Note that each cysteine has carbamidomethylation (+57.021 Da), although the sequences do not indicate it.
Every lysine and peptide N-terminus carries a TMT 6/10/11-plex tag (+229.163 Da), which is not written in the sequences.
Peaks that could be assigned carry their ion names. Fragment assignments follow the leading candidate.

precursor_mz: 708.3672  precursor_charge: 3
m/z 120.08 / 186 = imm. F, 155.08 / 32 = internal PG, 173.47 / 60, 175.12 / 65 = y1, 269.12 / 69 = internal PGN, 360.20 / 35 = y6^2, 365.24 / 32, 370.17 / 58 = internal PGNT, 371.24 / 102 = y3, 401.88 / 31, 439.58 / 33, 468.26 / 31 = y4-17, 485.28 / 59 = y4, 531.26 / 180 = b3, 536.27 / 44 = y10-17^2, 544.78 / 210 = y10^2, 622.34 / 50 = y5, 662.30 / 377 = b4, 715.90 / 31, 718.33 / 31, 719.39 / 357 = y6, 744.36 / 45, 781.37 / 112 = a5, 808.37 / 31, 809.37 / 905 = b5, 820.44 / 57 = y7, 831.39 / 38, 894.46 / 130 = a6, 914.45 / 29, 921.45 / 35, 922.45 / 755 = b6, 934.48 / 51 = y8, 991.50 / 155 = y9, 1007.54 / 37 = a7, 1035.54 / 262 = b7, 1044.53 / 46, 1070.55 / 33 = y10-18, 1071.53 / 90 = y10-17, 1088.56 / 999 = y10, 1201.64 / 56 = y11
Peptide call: EGDMFLLPGNTPHNPVR (0.99)
Formula: C91[13C]4H148N25[15N]O27S | Monoisotopic mass: 2122.0832 Da | Error: -1.6 ppm | Matched intensity: 93% | Backbone bonds with an ion: 13 of 16 | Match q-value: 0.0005 | Taxon: Chaetomium thermophilum | Precursor neutral mass: 2122.080 Da | Order not fixed by the main ion series: E1-D3, P15-V16

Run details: Origin (species): Thermochaetoides thermophila. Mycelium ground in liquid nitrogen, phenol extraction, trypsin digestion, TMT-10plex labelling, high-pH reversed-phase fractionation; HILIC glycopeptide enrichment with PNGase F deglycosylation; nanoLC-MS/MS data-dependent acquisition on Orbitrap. Digestion enzyme: trypsin. Tandem mass spectra were obtained on Q Exactive Plus by means of HCD fragmentation.